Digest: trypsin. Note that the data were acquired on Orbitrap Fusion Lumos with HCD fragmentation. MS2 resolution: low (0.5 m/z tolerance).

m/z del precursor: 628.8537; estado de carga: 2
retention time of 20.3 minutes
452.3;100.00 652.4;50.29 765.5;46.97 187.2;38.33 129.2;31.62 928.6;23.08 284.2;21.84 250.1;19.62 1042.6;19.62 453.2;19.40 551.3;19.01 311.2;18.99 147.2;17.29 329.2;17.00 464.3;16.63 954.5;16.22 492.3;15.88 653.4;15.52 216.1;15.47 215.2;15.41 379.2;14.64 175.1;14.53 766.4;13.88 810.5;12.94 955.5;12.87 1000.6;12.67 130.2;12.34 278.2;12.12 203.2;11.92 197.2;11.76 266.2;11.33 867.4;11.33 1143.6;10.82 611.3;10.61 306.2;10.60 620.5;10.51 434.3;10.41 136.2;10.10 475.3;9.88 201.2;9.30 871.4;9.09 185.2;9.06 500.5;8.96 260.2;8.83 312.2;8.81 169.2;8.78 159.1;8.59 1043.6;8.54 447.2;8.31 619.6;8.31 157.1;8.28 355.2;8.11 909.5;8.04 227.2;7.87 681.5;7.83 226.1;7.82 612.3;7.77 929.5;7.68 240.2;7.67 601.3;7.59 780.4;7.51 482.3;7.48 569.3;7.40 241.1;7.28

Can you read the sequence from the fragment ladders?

Precursor m/z 628.8537, charge 2+, neutral mass 1255.693 Da.

The y-ion series, read from the C-terminus, with a start of 19.018 (water plus a proton):
y1 147.2: +128.2 = K/Q
y2 284.2: +137.0 = H
y3 355.2: +71.0 = A
y4 452.3: +97.1 = P
y5 551.3: +99.0 = V
y6 652.4: +101.1 = T
y7 765.5: +113.1 = L/I
y8 928.6: +163.1 = Y
y9 1042.6: +114.0 = N
y10 1143.6: +101.0 = T
Taking the last y ion from MH+ leaves 113.1 = L/I

With a proton (1.007) as the starting point, the b ladder from the N-terminus reads:
b2 215.2: +214.2 = possibly D + V, or L/I + T
b3 329.2: +114.0 = N
b4 492.3: +163.1 = Y

ITNYLTVPAHK, calculated mass 1255.692 Da, is the peptide that was matched. Caveat: nothing in these steps tells L from I or K from Q.

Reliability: very strong
Assigned peaks: 147.2: y1 +K, 284.2: y2 +H, 355.2: y3 +A, 452.3: y4 +P, 551.3: y5 +V, 652.4: y6 +T, 765.5: y7 +L, 928.6: y8 +Y, 1042.6: y9 +N, 1143.6: y10 +T, 215.2: b2 +IT, 329.2: b3 +N, 492.3: b4 +Y, 129.2: y1-18, 266.2: y2-18, 434.3: y4-18, 197.2: b2-18, 311.2: b3-18, 475.3: b4-17, 187.2: a2, 464.3: a4, 136.2: immonium Y, 453.2: y4 M+1, 653.4: y6 M+1, 766.4: y7 M+1, 929.5: y8 M+1, 1043.6: y9 M+1